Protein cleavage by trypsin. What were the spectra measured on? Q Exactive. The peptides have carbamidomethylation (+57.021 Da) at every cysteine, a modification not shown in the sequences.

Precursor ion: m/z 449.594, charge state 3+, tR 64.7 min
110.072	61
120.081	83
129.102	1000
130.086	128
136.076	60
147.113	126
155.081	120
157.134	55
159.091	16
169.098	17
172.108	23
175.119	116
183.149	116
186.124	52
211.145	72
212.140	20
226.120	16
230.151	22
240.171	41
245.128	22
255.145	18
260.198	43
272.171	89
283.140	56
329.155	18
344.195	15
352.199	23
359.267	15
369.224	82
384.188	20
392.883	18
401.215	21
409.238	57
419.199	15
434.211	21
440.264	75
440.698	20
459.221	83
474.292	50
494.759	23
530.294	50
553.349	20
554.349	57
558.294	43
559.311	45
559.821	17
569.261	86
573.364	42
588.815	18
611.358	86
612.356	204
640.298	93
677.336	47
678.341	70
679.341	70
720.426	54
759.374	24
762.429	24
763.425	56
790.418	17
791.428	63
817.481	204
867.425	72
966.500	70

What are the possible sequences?
TKDGKPFVDVLK [99%]

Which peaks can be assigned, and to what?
[(120.081, "immonium F"), (129.102, "y1-H2O"), (130.086, "y1-NH3"), (147.113, "y1"), (212.140, "b2-H2O"), (230.151, "b2"), (260.198, "y2"), (344.195, "int PFV"), (352.199, "y6-NH3^2"), (359.267, "y3"), (384.188, "b4-H2O"), (409.238, "y7^2"), (459.221, "int PFVD"), (474.292, "y4"), (494.759, "b9^2"), (530.294, "b5"), (558.294, "int PFVDV"), (559.311, "y10^2"), (573.364, "y5"), (720.426, "y6"), (817.481, "y7")]